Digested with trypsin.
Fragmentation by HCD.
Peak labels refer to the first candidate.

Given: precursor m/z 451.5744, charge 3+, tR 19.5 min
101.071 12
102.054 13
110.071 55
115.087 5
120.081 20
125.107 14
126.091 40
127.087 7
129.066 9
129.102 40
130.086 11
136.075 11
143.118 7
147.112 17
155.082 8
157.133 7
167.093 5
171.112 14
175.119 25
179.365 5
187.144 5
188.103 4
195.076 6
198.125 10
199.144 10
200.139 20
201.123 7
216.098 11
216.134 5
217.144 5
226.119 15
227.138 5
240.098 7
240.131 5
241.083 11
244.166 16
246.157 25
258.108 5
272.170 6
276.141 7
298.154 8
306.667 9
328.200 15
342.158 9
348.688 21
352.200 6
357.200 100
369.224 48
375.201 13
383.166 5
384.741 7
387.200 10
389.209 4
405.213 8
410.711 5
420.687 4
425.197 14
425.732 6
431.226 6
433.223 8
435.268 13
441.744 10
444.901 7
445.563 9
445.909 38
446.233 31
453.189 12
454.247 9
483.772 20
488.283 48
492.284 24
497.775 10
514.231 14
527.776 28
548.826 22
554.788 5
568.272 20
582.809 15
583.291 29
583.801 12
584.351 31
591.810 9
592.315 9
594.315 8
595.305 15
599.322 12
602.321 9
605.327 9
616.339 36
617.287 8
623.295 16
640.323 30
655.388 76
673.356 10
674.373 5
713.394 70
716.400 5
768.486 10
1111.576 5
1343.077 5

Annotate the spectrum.
175.119 -> y1, 246.157 -> y2, 375.201 -> y3, 188.103 -> y3^2, 488.283 -> y4, 616.339 -> y5, 713.394 -> y6, 357.200 -> y6^2, 425.732 -> y7^2, 454.247 -> y8^2, 527.776 -> y9^2, 591.810 -> y10^2, 171.112 -> b1, 446.233 -> b3, 640.323 -> b5, 433.223 -> b7^2, 599.322 -> y5-NH3, 348.688 -> y6-NH3^2, 582.809 -> y10-H2O^2, 583.291 -> y10-NH3^2, 623.295 -> b5-NH3, 143.118 -> a1, 445.563 -> parent-H2O^3, 198.125 -> int(PQ-CO), 226.119 -> int(PQ), 342.158 -> int(FGH), 101.071 -> imm(Q), 102.054 -> imm(E), 110.071 -> imm(H), 120.081 -> imm(F), 592.315 -> y10^2 13C

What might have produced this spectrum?
[+42.0106]-KQFGHPQIEAR 0.99

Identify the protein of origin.
Spectrin beta chain, erythrocytic (SPTB, P11277), residues 707 to 717.

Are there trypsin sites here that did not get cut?
1 found, after K1.